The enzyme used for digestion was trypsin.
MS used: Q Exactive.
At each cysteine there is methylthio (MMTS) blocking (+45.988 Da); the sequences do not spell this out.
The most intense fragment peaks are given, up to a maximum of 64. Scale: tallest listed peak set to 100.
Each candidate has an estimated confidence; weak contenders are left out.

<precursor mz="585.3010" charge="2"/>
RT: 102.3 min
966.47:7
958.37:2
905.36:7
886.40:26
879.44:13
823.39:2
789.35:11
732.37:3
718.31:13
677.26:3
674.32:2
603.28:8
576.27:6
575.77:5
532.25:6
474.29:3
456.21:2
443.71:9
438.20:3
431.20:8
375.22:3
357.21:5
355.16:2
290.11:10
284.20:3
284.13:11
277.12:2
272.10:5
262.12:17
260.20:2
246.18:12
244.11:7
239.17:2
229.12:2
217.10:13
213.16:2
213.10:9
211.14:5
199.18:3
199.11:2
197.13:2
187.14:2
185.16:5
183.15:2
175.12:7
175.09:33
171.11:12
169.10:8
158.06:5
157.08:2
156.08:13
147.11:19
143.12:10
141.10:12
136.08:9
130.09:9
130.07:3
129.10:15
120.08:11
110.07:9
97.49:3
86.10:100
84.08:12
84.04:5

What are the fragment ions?
156.08 is y1 +H, 213.10 is y2 +G, 431.20 is y4 +FA, 532.25 is y5 +T, 603.28 is y6 +A, 718.31 is y7 +D, 789.35 is y8 +A, 886.40 is y9 +P, 443.71 is y9++, 171.11 is b2 +GL, 284.20 is b3 +I, 143.12 is a2, 141.10 is internal-PA-CO, 169.10 is internal-PA, 183.15 is internal-IP-CO, 211.14 is internal-IP, 355.16 is internal-PADA, 456.21 is internal-PADAT, 86.10 is imm(L/I), 110.07 is imm(H), 120.08 is imm(F)

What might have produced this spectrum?
* GLIPADATFAGH	99%

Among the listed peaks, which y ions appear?
y1, y2, y4, y5, y6, y7, y8 and y9.